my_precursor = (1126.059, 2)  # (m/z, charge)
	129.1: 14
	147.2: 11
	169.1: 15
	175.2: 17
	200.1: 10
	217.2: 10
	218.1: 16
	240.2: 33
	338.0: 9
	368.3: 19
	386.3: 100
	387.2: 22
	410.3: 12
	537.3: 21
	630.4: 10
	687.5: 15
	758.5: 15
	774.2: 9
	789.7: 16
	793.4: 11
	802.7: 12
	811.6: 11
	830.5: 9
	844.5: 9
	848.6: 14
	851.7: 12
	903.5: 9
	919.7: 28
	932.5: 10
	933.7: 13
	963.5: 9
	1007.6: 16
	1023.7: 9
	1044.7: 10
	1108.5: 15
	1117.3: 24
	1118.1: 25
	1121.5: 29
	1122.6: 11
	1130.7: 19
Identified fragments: 147.2 y1 +K, 218.1 y2 +A, 386.3 y4 +PA, 630.4 y6 +PF, 1130.7 y13, 169.1 b2 +PA, 537.3 b5 +VLR, 1121.5 b11, 129.1 y1-H2O, 200.1 y2-H2O, 368.3 y4-H2O, 240.2 a3, 687.5 b7-H2O or y7, 1117.3 parent-H2O++, 387.2 y4 13C, 1122.6 b11 13C
Candidates, best first: {"PAVLRPAGEDDGANGGSGPFPAAK": "fairly high"}
Modifications: none
Chemical formula: C97H151N29O33
Intensity explained: 54%
Cleavages seen: 7 of 23
From protein: Beta sliding clamp (dnaN, A0QND6)
Location: 360-383
Taxon: Mycolicibacterium smegmatis
Stretches of unproven order: P1-A2, V3-R5, P6-D11, G12-G18, P19-F20, P21-A22

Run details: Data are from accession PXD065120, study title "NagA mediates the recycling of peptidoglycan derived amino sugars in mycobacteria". The biological source of the sample is Mycolicibacterium smegmatis. The sample: material: whole cells; medium: Middlebrook 7H9; time: mid-exponential phase (OD600 0.8); genotype: nagA deletion mutant. The proteins had been digested by trypsin. Acquisition instrument: Orbitrap Fusion. Expect fragment mass errors of up to 0.5 m/z.